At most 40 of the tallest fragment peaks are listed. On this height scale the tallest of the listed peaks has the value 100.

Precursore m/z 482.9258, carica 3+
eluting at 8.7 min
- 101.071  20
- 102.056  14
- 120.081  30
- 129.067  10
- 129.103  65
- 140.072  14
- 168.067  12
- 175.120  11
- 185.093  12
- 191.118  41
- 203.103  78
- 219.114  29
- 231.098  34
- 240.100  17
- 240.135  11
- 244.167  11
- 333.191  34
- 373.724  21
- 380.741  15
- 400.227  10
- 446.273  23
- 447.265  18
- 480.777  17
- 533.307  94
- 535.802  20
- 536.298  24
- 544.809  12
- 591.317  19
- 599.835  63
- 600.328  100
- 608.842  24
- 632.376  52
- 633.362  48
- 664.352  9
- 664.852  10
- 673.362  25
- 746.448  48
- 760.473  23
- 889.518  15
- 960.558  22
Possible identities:
1. TEQQAEKVSLASR	99%
Mods: none; Molecular formula: C59H103N19O23; Monoisotopic mass: 1445.7474 Da; Mass error: +5.6 ppm; Explained intensity: 64%; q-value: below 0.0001; Taxon: Acididesulfobacillus acetoxydans; Order not shown by the fragments: A11-S12
Fragment annotation:
- 101.071  20 Imm-Q
- 102.056  14 Imm-E
- 120.081  30 unknown
- 129.067  10 unknown
- 129.103  65 unknown
- 140.072  14 unknown
- 168.067  12 unknown
- 175.120  11 y1
- 185.093  12 unknown
- 191.118  41 unknown
- 203.103  78 a2
- 219.114  29 unknown
- 231.098  34 b2
- 240.100  17 unknown
- 240.135  11 unknown
- 244.167  11 unknown
- 333.191  34 y3
- 373.724  21 unknown
- 380.741  15 y7++
- 400.227  10 unknown
- 446.273  23 y4
- 447.265  18 unknown
- 480.777  17 y9++
- 533.307  94 y5
- 535.802  20 y10-H2O++
- 536.298  24 y10-NH3++
- 544.809  12 y10++
- 591.317  19 unknown
- 599.835  63 y11-H2O++
- 600.328  100 y11-NH3++
- 608.842  24 y11++
- 632.376  52 y6
- 633.362  48 unknown
- 664.352  9 y12-H2O++
- 664.852  10 y12-NH3++
- 673.362  25 y12++
- 746.448  48 unknown
- 760.473  23 y7
- 889.518  15 y8
- 960.558  22 y9

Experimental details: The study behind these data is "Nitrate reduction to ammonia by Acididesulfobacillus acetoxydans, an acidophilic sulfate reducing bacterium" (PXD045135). The sample was obtained from Acididesulfobacillus acetoxydans. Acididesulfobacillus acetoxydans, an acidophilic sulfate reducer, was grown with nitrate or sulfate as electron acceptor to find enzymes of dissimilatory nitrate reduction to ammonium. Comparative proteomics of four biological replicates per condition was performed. Experimental condition: strain: DSM 29876; material: cells; medium: anoxic basal medium with glycerol and yeast extract; time: mid-exponential phase; treatment: nitrate as electron acceptor (20 mM nitrate). The digest was prepared with trypsin. For these measurements the instrument was Orbitrap Exploris 480 and fragmentation was done by HCD.